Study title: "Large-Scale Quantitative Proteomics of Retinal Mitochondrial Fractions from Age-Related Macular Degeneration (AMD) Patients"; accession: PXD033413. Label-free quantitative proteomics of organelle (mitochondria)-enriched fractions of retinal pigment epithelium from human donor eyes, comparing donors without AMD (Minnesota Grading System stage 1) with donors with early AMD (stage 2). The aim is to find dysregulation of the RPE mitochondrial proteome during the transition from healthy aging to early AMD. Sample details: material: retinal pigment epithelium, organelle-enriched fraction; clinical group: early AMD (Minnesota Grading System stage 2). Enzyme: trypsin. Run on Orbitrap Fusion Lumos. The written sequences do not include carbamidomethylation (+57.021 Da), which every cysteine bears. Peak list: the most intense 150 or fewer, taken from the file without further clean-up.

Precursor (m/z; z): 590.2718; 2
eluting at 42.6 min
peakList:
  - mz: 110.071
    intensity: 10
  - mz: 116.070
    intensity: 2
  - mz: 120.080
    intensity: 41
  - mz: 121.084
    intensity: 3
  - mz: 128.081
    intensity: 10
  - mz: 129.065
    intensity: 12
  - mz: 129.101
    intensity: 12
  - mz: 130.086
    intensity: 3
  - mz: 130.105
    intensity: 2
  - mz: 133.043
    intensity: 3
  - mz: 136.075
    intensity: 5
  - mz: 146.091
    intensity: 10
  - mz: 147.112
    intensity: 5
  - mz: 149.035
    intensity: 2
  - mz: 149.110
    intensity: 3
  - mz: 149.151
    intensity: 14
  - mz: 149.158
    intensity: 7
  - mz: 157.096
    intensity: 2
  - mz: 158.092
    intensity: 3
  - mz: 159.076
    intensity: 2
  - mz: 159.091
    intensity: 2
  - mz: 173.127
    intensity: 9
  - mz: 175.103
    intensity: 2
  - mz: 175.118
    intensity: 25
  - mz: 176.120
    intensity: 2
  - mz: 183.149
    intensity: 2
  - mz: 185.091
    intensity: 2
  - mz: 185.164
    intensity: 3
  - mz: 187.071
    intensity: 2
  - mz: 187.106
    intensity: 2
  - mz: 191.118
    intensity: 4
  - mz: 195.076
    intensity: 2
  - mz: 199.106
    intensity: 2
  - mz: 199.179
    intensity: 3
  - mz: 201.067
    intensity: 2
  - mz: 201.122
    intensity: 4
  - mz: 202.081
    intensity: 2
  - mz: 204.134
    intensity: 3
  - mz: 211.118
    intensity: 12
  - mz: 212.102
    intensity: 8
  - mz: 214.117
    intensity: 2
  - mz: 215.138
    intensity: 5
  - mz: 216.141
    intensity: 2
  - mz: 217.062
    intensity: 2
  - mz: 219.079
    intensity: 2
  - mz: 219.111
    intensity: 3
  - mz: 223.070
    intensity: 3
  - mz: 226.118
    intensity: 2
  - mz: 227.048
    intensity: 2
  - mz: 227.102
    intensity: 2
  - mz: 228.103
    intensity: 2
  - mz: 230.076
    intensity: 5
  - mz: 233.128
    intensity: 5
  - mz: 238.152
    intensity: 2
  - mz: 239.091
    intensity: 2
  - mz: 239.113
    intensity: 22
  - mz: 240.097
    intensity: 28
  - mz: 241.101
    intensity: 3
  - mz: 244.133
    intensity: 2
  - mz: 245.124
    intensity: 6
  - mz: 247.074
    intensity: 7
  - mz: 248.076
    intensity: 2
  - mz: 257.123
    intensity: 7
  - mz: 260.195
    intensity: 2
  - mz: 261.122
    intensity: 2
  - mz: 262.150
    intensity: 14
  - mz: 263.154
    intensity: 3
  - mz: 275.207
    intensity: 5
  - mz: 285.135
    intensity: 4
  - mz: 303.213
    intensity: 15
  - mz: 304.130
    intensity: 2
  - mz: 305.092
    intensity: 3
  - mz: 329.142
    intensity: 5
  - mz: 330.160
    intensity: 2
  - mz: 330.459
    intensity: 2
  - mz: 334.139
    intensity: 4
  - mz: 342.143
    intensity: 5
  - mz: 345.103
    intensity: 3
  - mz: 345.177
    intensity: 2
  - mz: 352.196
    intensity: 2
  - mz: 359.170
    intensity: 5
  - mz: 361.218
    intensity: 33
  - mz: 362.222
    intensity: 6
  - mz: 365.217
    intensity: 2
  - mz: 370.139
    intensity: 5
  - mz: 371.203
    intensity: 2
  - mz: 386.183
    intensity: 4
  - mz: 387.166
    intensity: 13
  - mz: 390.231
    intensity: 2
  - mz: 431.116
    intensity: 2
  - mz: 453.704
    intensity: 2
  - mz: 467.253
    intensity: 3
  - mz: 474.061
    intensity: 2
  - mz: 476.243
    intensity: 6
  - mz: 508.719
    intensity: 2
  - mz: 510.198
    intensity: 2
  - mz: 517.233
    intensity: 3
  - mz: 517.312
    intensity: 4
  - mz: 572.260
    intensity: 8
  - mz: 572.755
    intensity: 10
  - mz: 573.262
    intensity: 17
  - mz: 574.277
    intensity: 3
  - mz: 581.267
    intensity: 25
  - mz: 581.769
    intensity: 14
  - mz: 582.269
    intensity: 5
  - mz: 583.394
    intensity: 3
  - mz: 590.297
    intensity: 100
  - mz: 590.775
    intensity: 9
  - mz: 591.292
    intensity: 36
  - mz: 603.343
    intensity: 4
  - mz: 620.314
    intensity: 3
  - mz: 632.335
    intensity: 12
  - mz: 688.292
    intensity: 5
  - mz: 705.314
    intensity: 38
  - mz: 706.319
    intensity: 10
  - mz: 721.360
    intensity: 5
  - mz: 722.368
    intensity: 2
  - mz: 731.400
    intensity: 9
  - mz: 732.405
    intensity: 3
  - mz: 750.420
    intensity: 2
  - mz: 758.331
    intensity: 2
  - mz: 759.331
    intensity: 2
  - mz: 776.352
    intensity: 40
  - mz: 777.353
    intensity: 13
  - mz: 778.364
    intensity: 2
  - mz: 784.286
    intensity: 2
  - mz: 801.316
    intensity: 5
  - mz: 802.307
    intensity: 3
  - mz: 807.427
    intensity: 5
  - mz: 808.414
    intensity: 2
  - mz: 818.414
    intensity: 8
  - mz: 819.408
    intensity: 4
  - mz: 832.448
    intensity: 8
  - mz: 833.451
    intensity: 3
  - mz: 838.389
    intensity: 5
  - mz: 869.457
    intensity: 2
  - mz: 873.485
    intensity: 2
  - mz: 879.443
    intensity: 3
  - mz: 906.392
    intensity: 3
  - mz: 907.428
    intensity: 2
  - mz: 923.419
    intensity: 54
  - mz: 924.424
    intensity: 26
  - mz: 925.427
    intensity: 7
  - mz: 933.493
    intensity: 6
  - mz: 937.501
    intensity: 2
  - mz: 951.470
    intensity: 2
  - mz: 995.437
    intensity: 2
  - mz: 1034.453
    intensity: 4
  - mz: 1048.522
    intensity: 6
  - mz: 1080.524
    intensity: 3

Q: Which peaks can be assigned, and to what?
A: y1+ at 175.118, y2+ at 262.150, y3+ at 361.218, y4+ at 476.243, y6+ at 705.314, y7+ at 776.352, y8+ at 923.419, b2+ at 257.123, y1-NH3+ at 158.092, y2-NH3+ at 245.124, y5-NH3+ at 573.262, y6-NH3+ at 688.292, y7-NH3+ at 759.331, y8-NH3+ at 906.392, y8-NH3++ at 453.704, y9-NH3+ at 1034.453, y9-H2O++ at 517.233, b2-H2O+ at 239.113, b2-NH3+ at 240.097, b3-H2O+ at 386.183, b3-NH3+ at 387.166, b7-H2O+ at 801.316, prec-H2O++ at 581.267, internal AD-CO at 159.076, internal AD at 187.071, internal VS at 187.106, internal FA-CO at 191.118, internal DN-CO at 202.081, internal FA at 219.111, internal DN at 230.076, internal NDV at 329.142, internal FAD at 334.139, internal DND at 345.103, imm F at 120.080, imm F M+1 at 121.084, y1+ M+1 at 176.120, b2-NH3+ M+1 at 241.101, y2+ M+1 at 263.154, y3+ M+1 at 362.222, prec-H2O++ M+1 at 581.769, prec-H2O++ M+2 at 582.269, y6+ M+1 at 706.319, y7+ M+1 at 777.353, y8+ M+1 at 924.424, y8+ M+2 at 925.427

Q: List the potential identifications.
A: QQFADNDVSR
Reliability: confident
Other candidates: none close

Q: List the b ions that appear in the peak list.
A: b2.

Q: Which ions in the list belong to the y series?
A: y1, y2, y3, y4, y6, y7 and y8.

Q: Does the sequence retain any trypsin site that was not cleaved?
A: It has none.